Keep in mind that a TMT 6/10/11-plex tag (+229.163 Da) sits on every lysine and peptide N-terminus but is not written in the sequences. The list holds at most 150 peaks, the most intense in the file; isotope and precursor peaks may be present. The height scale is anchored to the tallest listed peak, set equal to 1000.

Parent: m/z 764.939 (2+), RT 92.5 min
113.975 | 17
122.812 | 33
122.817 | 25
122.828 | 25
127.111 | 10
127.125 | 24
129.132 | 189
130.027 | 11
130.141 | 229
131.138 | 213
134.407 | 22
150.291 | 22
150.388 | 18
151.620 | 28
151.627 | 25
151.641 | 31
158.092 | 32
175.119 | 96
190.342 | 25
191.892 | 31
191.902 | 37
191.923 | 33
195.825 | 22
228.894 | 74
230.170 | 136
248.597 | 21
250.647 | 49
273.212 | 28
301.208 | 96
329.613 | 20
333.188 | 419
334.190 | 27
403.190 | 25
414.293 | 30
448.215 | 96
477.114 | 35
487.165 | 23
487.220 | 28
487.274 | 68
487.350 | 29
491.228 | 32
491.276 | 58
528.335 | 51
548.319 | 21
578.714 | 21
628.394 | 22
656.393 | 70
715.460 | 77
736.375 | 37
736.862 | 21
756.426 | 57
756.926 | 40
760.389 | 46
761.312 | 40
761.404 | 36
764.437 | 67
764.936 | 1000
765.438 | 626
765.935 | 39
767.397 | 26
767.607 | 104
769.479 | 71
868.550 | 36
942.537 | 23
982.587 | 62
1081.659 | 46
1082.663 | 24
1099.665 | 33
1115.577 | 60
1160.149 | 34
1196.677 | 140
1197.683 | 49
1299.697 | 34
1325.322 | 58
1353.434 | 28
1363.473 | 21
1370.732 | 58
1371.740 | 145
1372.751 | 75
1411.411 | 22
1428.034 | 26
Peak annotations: 764.936 p++, 765.438 p++ isotope, 333.188 y_3, 130.141 reporter ion, 131.138 reporter ion, 129.132 reporter ion, 1196.677 b_9, 230.170 whole tag, 301.208 b_1, 175.119 y_1, 448.215 y_4, 769.479 b_5, 656.393 b_4, 982.587 b_7, 1115.577 y_10, 756.426 p-NH3++, 528.335 b_3, 1197.683 b_9 isotope, 760.389 y_7, 1081.659 b_8, 756.926 p-NH3++ isotope, 765.935 p++ 2nd isotope, 868.550 b_6, 158.092 y_1-NH3, 414.293 b_2, 273.212 a_1, 334.190 y_3 isotope, 1082.663 b_8 isotope, 127.125 reporter ion, 628.394 a_4
Sequence: AINQLVNVDGTR
Confidence: possible
Other possibilities: ALNQLVNVDGTR [possible]
Leucine and isoleucine cannot be told apart here.
Precursor neutral mass: 1527.863 Da

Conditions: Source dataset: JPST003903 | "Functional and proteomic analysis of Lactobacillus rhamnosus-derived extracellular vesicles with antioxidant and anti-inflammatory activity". The biological material was derived from Lacticaseibacillus rhamnosus. Experimental condition: strain: BS-Pro-8 (KCTC 15876BP); material: bacterial vesicles (extracellular vesicles and cell-derived vesicles, pooled); method: TMT 6-plex, nano-LC C18, Orbitrap Exploris 480; tmt channels: extracellular vesicles and cell-derived vesicles. For digestion, trypsin was used. Fragmentation by HCD.